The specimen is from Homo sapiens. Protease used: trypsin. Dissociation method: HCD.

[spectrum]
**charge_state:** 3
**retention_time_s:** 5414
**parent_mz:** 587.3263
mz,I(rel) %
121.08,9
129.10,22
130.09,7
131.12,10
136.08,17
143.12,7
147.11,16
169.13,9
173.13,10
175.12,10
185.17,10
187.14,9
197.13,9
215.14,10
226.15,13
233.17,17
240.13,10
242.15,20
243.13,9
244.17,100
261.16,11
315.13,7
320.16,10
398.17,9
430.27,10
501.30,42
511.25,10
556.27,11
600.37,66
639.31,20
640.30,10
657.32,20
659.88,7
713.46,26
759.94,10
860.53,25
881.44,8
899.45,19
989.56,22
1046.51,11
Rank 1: LQEGQTLEFLVASVPK picked at isotope +1 [90%]
Modified residues: none
Molecular formula: C80H131N19O25
Calculated monoisotopic mass: 1757.9564 Da
Intensity explained: 81%
Bond coverage: 11 of 15
Protein: Laminin subunit beta-2 (LAMB2, P55268)
Taxon: Homo sapiens
Precursor neutral mass: 1758.957 Da (M+1 peak)
Order taken from the database: L1-Q2, E3-Q5, S13-V14
Fragment annotation:
129.10  y1-H2O
130.09  y1-NH3
147.11  y1
169.13  VP-CO internal
187.14  TL-CO internal
197.13  VP internal
215.14  TL internal
226.15  y2-H2O
233.17  FL-CO internal
242.15  b2
243.13  LE internal
244.17  y2
261.16  FL internal
315.13  QEG internal
430.27  y4
501.30  y5
556.27  b5
600.37  y6
639.31  b6-H2O
640.30  b6-NH3
657.32  b6
713.46  y7
860.53  y8
881.44  b8-H2O
899.45  b8
989.56  y9
1046.51  b9